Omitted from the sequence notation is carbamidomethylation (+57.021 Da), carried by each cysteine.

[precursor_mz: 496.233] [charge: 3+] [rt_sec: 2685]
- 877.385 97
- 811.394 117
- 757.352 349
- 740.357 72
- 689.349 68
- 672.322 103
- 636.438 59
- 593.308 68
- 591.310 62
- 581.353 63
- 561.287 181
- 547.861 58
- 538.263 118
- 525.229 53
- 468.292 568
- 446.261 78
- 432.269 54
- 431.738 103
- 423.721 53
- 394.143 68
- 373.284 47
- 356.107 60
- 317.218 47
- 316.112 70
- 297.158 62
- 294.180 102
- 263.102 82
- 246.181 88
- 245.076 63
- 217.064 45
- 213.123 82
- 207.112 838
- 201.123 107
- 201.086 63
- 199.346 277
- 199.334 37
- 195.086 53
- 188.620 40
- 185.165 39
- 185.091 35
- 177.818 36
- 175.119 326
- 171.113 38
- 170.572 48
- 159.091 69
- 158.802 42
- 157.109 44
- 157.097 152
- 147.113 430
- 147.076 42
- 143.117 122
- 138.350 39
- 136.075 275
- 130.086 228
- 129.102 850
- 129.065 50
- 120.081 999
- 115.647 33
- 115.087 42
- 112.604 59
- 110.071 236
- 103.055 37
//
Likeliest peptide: FKFDMEQDEAVK (almost certain)
Modifications: none
Monoisotopic mass: 1485.6810 Da
Explained intensity: 38%
Bonds covered: 7 of 11
Organism: Schistosoma mansoni
Neutral mass: 1485.677 Da
Order not fixed by the main ion series: F1-D4, M5-E6
Explained peaks: {"120.08": "imm(F)", "129.10": "y1-H2O", "130.09": "y1-NH3", "147.11": "y1", "246.18": "y2", "316.11": "internal DEA", "317.22": "y3", "394.14": "internal FDM", "446.26": "y4", "538.26": "b4", "561.29": "y5", "672.32": "y6-NH3", "689.35": "y6"}

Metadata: In terms of species, the sample is from Schistosoma mansoni. Recorded for this sample: material: esophageal fragment of adult worm; time: adult, 45 days after mouse infection. Cleavage enzyme: trypsin. Instrument of acquisition: Q Exactive HF.